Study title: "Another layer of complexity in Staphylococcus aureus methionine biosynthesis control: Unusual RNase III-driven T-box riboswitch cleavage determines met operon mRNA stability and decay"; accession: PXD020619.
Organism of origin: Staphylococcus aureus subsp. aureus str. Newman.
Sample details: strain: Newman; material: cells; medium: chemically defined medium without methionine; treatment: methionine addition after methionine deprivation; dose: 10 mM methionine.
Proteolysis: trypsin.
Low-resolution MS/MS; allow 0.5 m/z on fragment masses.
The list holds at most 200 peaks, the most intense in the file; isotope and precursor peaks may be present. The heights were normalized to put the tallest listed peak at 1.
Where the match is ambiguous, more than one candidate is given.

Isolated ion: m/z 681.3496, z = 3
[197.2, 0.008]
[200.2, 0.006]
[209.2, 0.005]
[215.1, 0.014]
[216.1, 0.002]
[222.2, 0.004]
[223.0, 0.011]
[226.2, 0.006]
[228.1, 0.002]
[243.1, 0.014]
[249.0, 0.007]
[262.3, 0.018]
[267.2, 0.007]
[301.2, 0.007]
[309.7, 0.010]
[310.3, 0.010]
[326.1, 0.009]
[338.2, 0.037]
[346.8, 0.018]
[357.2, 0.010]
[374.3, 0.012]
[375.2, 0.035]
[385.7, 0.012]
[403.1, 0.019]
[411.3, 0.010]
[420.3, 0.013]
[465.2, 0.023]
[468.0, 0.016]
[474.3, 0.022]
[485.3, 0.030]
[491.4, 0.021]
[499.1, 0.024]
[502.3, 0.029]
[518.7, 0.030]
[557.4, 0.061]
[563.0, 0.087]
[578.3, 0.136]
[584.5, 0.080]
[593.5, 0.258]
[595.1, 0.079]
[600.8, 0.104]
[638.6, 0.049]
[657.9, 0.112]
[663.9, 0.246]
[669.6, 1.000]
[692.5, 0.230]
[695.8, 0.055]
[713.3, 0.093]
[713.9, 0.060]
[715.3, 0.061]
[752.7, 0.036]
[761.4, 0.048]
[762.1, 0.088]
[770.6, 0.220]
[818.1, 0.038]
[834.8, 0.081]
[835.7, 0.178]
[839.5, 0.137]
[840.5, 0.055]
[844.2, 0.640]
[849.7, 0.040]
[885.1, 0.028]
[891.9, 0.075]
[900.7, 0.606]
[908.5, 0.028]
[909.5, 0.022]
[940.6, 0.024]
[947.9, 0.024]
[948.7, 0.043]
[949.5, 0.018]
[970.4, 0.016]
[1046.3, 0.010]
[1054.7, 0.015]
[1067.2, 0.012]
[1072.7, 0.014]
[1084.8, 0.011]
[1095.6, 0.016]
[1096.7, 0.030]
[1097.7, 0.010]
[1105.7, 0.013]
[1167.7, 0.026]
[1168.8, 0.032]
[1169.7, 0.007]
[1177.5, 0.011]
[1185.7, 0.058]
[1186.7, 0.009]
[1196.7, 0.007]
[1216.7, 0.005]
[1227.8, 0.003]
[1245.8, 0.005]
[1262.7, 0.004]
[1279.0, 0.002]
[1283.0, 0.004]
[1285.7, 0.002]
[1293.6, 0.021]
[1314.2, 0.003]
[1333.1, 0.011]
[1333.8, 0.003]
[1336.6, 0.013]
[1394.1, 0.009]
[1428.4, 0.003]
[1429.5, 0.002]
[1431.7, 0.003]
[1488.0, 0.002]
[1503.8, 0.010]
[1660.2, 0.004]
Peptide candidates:
- EIIFNNEKNTFNGFLNK (high)
PTMs: none
Molecular formula: C93H140N24O28
Theoretical neutral mass: 2041.0269 Da
Error: +0.0 ppm
Share of listed intensity explained: 47%
Organism: Staphylococcus aureus
Neutral mass: 2041.027 Da
Annotation:
m/z 844.2: y14(2+)
m/z 900.7: y15(2+)
m/z 593.5: b10-H2O(2+)
m/z 692.5: y6
m/z 770.6: y13(2+)
m/z 839.5: y7
m/z 578.3: y5
m/z 600.8: y15(3+)
m/z 713.3: y12(2+) or b6-H2O
m/z 563.0: y14(3+)
m/z 834.8: b14(2+)
m/z 1185.7: b10-H2O
m/z 840.5: y7 M+1
m/z 638.6: y16(3+)
m/z 338.2: b3-H2O
m/z 485.3: b4-H2O
m/z 940.6: y8
m/z 1186.7: b10-H2O M+1